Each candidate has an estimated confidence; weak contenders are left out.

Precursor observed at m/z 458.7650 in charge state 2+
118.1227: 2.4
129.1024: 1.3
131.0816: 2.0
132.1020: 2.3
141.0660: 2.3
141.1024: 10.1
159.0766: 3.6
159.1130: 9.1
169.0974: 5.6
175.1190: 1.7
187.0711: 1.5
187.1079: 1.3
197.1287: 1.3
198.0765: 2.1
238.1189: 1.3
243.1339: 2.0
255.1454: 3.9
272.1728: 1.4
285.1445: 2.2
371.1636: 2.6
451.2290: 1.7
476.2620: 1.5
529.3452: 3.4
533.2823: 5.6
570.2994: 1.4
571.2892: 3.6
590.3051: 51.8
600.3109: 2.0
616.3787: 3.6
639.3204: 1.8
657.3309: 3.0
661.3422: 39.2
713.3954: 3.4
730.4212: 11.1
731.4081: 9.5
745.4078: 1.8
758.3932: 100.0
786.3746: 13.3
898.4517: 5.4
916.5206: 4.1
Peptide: SVNSAAVLR (fairly confident, 90%)
Modified residues: none; Elemental formula: C38H69N13O13; Calculated mass: 915.5138 Da; Organism: Homo sapiens
Fragment assignments:
118.1227: 2.4 = ?
129.1024: 1.3 = ?
131.0816: 2.0 = ?
132.1020: 2.3 = ?
141.0660: 2.3 = ?
141.1024: 10.1 = ?
159.0766: 3.6 = ?
159.1130: 9.1 = a2+
169.0974: 5.6 = b2-H2O+
175.1190: 1.7 = y1+
187.0711: 1.5 = ?
187.1079: 1.3 = b2+
197.1287: 1.3 = ?
198.0765: 2.1 = ?
238.1189: 1.3 = ?
243.1339: 2.0 = ?
255.1454: 3.9 = ?
272.1728: 1.4 = ?
285.1445: 2.2 = ?
371.1636: 2.6 = ?
451.2290: 1.7 = ?
476.2620: 1.5 = ?
529.3452: 3.4 = y5+
533.2823: 5.6 = ?
570.2994: 1.4 = ?
571.2892: 3.6 = ?
590.3051: 51.8 = ?
600.3109: 2.0 = ?
616.3787: 3.6 = y6+
639.3204: 1.8 = ?
657.3309: 3.0 = ?
661.3422: 39.2 = ?
713.3954: 3.4 = y7-NH3+
730.4212: 11.1 = y7+
731.4081: 9.5 = ?
745.4078: 1.8 = ?
758.3932: 100.0 = ?
786.3746: 13.3 = ?
898.4517: 5.4 = ?
916.5206: 4.1 = precursor+
Likely interfering peptide: GTPAGGGFPR/2 at m/z 458.74, with b2+ 159.0766, y2+ 272.1728, y4+ 476.2620, y5+ 533.2823, y6+ 590.3051, y7+ 661.3422, y8+ 758.3932

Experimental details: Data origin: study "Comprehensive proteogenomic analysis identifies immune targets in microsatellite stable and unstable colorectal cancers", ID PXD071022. Species sampled: Homo sapiens. Recorded for this sample: material: primary tumor tissue (colon); clinical group: colorectal adenocarcinoma; extract: HLA class I peptides (W6/32 immunoprecipitation). The analysis was done without digesting the sample with a protease. The spectra were recorded on Orbitrap Ascend.